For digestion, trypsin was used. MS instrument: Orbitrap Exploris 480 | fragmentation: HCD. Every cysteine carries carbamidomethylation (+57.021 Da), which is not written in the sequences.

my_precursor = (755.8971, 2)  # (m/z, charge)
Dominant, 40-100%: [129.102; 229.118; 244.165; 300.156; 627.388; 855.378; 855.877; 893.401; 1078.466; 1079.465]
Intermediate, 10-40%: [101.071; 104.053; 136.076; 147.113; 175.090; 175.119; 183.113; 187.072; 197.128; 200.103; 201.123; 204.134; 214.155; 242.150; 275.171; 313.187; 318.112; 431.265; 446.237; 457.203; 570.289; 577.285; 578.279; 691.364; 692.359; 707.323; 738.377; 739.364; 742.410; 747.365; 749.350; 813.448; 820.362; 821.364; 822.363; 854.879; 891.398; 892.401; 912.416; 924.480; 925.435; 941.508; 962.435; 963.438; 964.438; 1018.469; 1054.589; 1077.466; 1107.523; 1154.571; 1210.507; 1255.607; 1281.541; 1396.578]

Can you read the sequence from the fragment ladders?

Precursor record: m/z 755.8971 | charge 2+ | neutral mass 1509.780 Da.

Beginning at water plus a proton (19.018), read the y ions from the C-terminus:
y1 147.113: +128.095 = K
y2 204.134: +57.021 = G
y3 275.171: +71.037 = A
y 431.265: +156.094 = a gap that fits R, or G + V (order open)
y 627.388: +196.123 = a gap that fits P + V (order open)
y 742.410: +115.022 = D
y 813.448: +71.038 = A
y 941.508: +128.060 = Q
y 1054.589: +113.081 = L/I
Delta mass, final y ion to intact peptide (MH+): 456.20 = an open gap

The b ions, taken from the N-terminus, build up from a proton (1.007):
b2 229.118: +228.111 = a gap that fits D + L/I, or E + V, or M + P (order open)
b4 457.203: +228.085 = a gap that fits M + P, or N + N (order open)
b5 570.289: +113.086 = L/I

The steps fix <228.111><228.085>LQAD<196.123><156.094>AGK, where a mass stands for residues that they leave open. Each L may be isoleucine.

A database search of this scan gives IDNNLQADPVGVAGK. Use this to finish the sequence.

The gap of 228.111 is ID, calculated 228.111.
The gap of 228.085 is NN, calculated 228.086.
The gap of 196.123 is PV, calculated 196.121.
The gap of 156.094 is GV, calculated 156.090.
The whole peptide comes to 1509.779 Da, against 1509.780 measured.

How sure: 99%
Ions assigned:
* 147.113 = y1
* 204.134 = y2
* 275.171 = y3
* 431.265 = y5
* 627.388 = y7
* 742.410 = y8
* 813.448 = y9
* 941.508 = y10
* 1054.589 = y11
* 229.118 = b2
* 457.203 = b4
* 570.289 = b5
* 129.102 = y1-H2O
* 924.480 = y10-NH3
* 964.438 = b9-NH3
* 201.123 = a2
* 313.187 = internal LQA
* 101.071 = imm(Q)
Probably mixed in: IDAMDAANEMNNAK, 2+, precursor 754.33. Ions: b3 300.156, y4 446.237, y7 820.362, y8 891.398, y9 962.435, y10 1077.466